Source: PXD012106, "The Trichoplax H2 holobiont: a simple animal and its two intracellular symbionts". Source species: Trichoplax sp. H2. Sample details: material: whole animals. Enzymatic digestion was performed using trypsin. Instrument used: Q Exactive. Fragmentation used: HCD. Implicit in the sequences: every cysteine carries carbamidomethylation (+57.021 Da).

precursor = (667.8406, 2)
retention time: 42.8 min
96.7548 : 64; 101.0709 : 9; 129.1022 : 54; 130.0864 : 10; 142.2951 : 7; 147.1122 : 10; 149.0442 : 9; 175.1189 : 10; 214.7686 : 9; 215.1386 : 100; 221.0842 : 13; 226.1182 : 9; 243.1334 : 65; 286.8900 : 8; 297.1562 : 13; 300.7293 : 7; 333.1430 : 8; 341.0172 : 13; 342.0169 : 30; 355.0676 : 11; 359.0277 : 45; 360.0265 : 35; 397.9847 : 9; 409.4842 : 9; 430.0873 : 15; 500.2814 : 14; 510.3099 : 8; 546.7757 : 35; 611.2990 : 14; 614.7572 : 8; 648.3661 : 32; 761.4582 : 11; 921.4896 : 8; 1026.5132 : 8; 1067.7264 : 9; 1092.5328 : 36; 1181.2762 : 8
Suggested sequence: IEGNCITSANKK (99%)
Mass error: +0.5 ppm; Explained intensity: 49%; Cleavages seen: 6 of 11; Residues the ladder does not order: G3-N4, T7-K11
Peak identities:
129.1022 y1-H2O
130.0864 y1-NH3
147.1122 y1
215.1386 a2
243.1334 b2
546.7757 y10++
611.2990 y11++
648.3661 y6
761.4582 y7
921.4896 y8
1092.5328 y10